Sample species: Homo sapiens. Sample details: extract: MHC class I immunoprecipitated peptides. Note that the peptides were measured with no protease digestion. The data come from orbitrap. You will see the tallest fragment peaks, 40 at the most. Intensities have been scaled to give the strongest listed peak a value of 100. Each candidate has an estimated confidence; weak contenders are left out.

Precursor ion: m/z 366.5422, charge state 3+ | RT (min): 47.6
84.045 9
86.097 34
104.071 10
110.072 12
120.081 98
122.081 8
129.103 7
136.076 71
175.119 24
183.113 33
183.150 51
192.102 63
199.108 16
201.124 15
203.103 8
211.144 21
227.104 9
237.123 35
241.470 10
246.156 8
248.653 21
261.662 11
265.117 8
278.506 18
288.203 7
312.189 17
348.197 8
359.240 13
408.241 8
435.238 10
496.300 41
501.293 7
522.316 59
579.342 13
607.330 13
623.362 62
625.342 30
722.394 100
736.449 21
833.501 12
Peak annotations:
m/z 175.119: y1 +R
m/z 288.203: y2 +L
m/z 522.316: y4 +PH
m/z 261.662: y4²⁺
m/z 623.362: y5 +T
m/z 312.189: y5²⁺
m/z 736.449: y6 +I
m/z 833.501: y7 +P
m/z 278.506: y7³⁺
m/z 265.117: b2 +YT
m/z 408.241: y3-NH3
m/z 237.123: a2
m/z 86.097: immonium L/I
m/z 110.072: immonium H
m/z 136.076: immonium Y
Best match: YTPITPHLR
Estimated confidence: near certain
Chemical formula: C51H80N14O13
Matched intensity: 39%
Bond coverage: 6 of 8
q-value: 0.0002
Protein's organism: Homo sapiens
Probable co-eluting peptide: EVFPEHLAR (3+, m/z 366.53): y2 246.156, y3 359.240, y4 496.300, y5 625.342, y6 722.394